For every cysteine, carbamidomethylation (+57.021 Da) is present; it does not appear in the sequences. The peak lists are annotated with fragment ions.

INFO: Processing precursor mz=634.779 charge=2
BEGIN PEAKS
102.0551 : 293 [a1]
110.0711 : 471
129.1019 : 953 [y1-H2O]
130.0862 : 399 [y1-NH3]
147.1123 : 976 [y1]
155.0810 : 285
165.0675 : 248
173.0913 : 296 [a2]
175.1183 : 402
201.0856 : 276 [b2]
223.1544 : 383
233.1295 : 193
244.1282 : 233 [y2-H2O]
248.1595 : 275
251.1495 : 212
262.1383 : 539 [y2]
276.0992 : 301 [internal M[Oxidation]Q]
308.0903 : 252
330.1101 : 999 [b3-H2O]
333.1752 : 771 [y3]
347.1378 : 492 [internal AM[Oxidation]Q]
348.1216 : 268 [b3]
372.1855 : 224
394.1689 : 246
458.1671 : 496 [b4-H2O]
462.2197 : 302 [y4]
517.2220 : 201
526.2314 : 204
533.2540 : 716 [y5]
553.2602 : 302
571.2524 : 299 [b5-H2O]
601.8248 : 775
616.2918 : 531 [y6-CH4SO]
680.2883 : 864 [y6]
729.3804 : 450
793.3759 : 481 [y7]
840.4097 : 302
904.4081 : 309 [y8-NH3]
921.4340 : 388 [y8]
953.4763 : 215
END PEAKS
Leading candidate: EAM[Oxidation]QLM[Oxidation]AEADK
Assignment confidence: firm
PTMs: oxidation on M3 and oxidation on M6 | Bond coverage: 9 of 10 | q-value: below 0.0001 | Taxon: Danio rerio | Residues whose order the peaks leave open: E1-A2

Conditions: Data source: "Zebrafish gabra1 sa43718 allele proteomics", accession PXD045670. The sample was prepared from Danio rerio. Sample conditions: material: whole brain homogenate. Proteins were digested with trypsin. Run on Q Exactive.